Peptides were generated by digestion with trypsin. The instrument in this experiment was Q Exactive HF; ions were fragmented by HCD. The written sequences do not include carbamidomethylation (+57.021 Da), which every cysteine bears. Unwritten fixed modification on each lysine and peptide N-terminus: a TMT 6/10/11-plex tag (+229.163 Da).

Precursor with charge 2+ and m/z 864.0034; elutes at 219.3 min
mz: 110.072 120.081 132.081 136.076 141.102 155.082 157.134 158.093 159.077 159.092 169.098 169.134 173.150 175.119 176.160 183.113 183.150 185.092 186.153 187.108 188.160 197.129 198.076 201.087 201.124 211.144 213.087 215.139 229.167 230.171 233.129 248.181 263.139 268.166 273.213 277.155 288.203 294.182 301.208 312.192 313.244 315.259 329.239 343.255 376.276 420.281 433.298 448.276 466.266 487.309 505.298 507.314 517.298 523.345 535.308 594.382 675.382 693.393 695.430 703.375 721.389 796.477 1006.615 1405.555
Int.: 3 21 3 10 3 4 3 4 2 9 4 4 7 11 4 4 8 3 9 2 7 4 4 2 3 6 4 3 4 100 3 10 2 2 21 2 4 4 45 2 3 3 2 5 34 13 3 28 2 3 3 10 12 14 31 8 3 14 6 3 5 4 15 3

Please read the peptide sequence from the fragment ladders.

Precursor neutral mass is 1725.992 Da (m/z 864.0034, charge state 2+).

The y ions, taken from the C-terminus, build up from water plus a proton (19.018):
y1 376.276: +357.258 = K(+229.16)
y2 523.345: +147.069 = F
y3 594.382: +71.037 = A
y4 695.430: +101.048 = T
y5 796.477: +101.047 = T
y7 1006.615: +210.138 = a gap consistent with L/I + P
Gap from the last y ion to MH+: 720.38 = unidentified residues

Here is the b series, read from the N-terminus and starting from a proton (1.007):
b1 301.208: +300.201 = A with the terminal +229.16
b2 448.276: +147.068 = F
b3 535.308: +87.032 = S
b4 721.389: +186.081 = W

Reading, N- to C-terminus: AFSW[210.138 Da]TTAFK (unresolved stretches are given as masses).

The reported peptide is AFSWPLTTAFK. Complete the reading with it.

210.138 Da is PL, whose residues add up to 210.137.
Its calculated mass is 1725.986 Da, and the precursor gives 1725.992.

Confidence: very high, 99%
Assignments: 120.081 (imm. F); 159.092 (imm. W); 183.150 (internal PL-CO); 197.129 (internal LT-H2O); 211.144 (internal PL); 215.139 (internal LT); 230.171 (whole tag); 273.213 (a1+); 294.182 (internal PLT-H2O); 301.208 (b1+); 312.192 (internal PLT); 376.276 (y1+); 420.281 (a2+); 448.276 (b2+); 507.314 (a3+); 517.298 (b3-H2O+); 523.345 (y2+); 535.308 (b3+); 594.382 (y3+); 693.393 (a4+); 695.430 (y4+); 703.375 (b4-H2O+); 721.389 (b4+); 796.477 (y5+); 1006.615 (y7+)